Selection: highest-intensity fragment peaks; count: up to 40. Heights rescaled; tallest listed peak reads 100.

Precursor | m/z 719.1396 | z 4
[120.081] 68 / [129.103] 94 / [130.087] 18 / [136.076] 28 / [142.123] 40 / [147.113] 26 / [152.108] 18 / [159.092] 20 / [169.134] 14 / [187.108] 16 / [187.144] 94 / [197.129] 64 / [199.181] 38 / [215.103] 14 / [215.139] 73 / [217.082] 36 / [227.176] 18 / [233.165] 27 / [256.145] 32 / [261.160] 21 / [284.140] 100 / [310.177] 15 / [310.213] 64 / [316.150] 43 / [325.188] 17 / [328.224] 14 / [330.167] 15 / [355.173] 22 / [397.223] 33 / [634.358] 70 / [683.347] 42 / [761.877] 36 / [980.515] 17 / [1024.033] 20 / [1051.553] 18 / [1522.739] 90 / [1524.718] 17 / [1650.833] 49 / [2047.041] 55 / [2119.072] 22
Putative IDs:
1. LTLLTDVAPWIKPENMASMKPVQYK	90%
Elemental formula: C132H213N31O36S2
Theoretical neutral mass: 2872.5231 Da
Precursor mass error: +2.2 ppm
Intensity explained: 81%
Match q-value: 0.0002
Residues the ladder does not order: L1-T2, L4-A8, P9-I11, P13-M16, S18-K20, P21-Q23
Fragment annotation:
int(PW) 284.140
y1-H2O 129.103
a2 187.144
y13 1522.739
b2 215.139
y5 634.358
b3-H2O 310.213
b2-H2O 197.129
y17 2047.041
y14 1650.833
int(TDV) 316.150
int(LL-CO) 199.181
y13^2 761.877
int(TD) 217.082
int(PWI) 397.223
int(PW-CO) 256.145
immonium Y 136.076
y1 147.113
immonium W 159.092
y17^2 1024.033
y1-NH3 130.087
y9 1051.553
int(LL) 227.176
int(PVQ) 325.188
y8 980.515
int(DV-CO) 187.108
int(LTD) 330.167
y2 310.177
b3 328.224
int(DV) 215.103

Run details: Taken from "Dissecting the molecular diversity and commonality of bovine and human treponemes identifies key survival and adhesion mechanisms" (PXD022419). Sample details: organism: Treponema pedis; material: cell pellet. The peptides result from digestion with trypsin. Spectrometer: Q Exactive.